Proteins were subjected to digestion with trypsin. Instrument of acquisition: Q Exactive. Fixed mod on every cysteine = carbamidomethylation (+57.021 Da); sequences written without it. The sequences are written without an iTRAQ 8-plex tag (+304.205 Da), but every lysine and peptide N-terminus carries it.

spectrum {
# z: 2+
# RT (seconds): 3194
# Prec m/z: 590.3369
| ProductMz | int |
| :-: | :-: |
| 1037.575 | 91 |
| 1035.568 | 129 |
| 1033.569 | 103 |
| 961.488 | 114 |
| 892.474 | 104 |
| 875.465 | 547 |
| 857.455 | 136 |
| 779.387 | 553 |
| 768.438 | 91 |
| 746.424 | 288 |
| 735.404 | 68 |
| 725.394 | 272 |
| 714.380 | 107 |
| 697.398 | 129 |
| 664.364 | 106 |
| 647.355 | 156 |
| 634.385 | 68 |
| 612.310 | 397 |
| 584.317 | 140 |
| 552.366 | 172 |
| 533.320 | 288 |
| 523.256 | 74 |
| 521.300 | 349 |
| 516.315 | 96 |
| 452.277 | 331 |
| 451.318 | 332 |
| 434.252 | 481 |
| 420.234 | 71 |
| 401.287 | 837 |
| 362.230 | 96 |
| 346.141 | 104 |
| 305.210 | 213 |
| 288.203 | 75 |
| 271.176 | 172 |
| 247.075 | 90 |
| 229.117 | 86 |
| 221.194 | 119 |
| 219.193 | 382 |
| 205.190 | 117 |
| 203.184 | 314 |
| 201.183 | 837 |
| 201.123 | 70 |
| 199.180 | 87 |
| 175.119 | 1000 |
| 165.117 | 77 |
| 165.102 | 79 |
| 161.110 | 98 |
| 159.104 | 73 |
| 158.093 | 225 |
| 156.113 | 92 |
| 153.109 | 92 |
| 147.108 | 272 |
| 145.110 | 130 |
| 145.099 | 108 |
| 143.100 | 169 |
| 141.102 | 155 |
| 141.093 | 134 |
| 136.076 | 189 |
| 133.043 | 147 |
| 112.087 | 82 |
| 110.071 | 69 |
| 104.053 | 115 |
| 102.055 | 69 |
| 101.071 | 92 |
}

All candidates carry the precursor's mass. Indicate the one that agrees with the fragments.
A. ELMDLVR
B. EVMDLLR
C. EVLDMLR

EVMDLLR, choice B.

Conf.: 99%
Identified fragments:
102.055: immonium E
104.053: immonium M
112.087: immonium R-NH3
158.093: y1-NH3
175.119: y1
271.176: y2-NH3
288.203: y2
346.141: internal VMD
401.287: y3
434.252: b1
516.315: y4
533.320: b2
647.355: y5
664.364: b3
746.424: y6
779.387: b4
892.474: b5